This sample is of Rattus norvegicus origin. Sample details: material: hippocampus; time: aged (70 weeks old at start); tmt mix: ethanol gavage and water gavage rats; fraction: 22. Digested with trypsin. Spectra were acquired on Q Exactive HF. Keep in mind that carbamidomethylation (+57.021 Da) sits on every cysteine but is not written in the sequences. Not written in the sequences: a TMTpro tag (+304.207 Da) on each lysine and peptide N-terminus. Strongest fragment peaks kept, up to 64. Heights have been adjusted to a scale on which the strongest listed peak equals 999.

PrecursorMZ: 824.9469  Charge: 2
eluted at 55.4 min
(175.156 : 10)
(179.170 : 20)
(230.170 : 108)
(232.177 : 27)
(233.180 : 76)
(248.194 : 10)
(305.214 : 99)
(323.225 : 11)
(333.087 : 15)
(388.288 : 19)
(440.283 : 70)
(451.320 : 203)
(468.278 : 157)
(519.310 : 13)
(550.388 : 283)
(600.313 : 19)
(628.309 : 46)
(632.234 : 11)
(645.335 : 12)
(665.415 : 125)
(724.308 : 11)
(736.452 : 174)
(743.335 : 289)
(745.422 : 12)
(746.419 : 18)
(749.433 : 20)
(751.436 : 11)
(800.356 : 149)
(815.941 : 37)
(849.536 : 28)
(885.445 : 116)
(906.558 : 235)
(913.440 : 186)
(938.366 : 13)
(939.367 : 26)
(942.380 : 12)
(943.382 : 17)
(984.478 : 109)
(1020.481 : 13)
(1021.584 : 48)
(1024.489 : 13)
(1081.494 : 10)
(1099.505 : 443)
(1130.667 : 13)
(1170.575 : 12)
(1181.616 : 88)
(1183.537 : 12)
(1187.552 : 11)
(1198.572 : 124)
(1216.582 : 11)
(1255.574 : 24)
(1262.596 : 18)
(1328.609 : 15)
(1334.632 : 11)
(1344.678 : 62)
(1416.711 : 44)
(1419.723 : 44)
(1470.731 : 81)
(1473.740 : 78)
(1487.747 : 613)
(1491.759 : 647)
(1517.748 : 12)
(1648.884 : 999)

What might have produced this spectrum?
YCDGIADVK (almost certain, 99%)

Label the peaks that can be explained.
305.214 tag ion
333.087 internal CDG
440.283 a1
451.320 y1
468.278 b1
550.388 y2
600.313 a2
628.309 b2
665.415 y3
736.452 y4
743.335 b3
800.356 b4
815.941 p-H2O^2+
849.536 y5
885.445 a5
906.558 y6
913.440 b5
984.478 b6
1021.584 y7
1081.494 b7-H2O
1099.505 b7
1170.575 a8
1181.616 y8
1198.572 b8
1648.884 p